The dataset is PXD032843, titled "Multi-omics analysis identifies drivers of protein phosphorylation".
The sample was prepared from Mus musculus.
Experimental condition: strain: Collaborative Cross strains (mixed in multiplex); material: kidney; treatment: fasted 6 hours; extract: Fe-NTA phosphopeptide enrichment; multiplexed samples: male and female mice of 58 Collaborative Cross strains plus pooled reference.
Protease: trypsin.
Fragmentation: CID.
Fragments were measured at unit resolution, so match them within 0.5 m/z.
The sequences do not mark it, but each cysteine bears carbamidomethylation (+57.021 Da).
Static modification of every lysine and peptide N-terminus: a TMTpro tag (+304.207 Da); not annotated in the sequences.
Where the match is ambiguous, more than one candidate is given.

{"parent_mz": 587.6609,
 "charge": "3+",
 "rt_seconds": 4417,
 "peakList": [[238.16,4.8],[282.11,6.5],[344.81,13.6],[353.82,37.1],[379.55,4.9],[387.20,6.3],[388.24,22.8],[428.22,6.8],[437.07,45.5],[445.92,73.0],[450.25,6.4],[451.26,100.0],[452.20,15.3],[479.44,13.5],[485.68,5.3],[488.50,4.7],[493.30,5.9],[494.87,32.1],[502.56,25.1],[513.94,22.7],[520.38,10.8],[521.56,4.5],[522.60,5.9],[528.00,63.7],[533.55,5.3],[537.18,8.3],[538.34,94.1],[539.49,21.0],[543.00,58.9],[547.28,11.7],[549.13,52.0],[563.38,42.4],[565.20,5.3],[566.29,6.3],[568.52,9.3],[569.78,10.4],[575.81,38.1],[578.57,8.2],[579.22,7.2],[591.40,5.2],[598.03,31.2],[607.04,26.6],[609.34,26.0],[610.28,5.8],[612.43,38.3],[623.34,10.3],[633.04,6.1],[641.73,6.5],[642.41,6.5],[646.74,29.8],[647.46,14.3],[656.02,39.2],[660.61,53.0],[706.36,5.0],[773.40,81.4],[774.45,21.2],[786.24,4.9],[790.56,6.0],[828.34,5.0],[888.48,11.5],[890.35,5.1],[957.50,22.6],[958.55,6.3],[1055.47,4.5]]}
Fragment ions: y1 +K 451.26 | y2 +S 538.34 | y3 +A 609.34 | y4 +P 706.36 | y4(2+) 353.82 | y5(2+) +S[Phospho] 437.07 | y6(2+) +D 494.87 | b2 +IE 547.28 | b4 +IL 773.40 | b5 +D 888.48 | b6 +S[Phospho] 1055.47 | b8(2+) +PA 612.43 | b9(2+) +S 656.02 | y2-H2O 520.38 | y3-H2O 591.40 | y5-H3PO4(2+) 388.24 | y5-H2O(2+) 428.22 | y6-H3PO4 890.35 | y6-H3PO4(2+) 445.92 | y6-H2O(2+) 485.68 | y9-H3PO4(2+) 623.34 | b3-H2O 642.41 | b6-H3PO4 957.50 | b6-H3PO4(2+) 479.44 | b8-H3PO4(2+) 563.38 | b9-H3PO4(2+) 607.04 | b9-H2O(2+) 646.74 | b7-H3PO4(2+) or b6(2+) 528.00 | y1 M+1 452.20 | y2-H2O M+1 521.56 | y2 M+1 539.49 | y3 M+1 610.28 | b4 M+1 774.45 | b6-H3PO4 M+1 958.55
Putative peptide: IEILDS[Phospho]PASK
Match probability: 99%
Elemental formula: C63[13C]14H132N13[15N]4O26P | Calculated monoisotopic mass: 1759.9618 Da | Mass error: -0.5 ppm | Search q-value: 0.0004 | Protein match: NOP protein chaperone 1 (Nopchap1, Q9CX66) | Protein's organism: Mus musculus | Neutral mass: 1759.961 Da | Order not shown by the fragments: I1-E2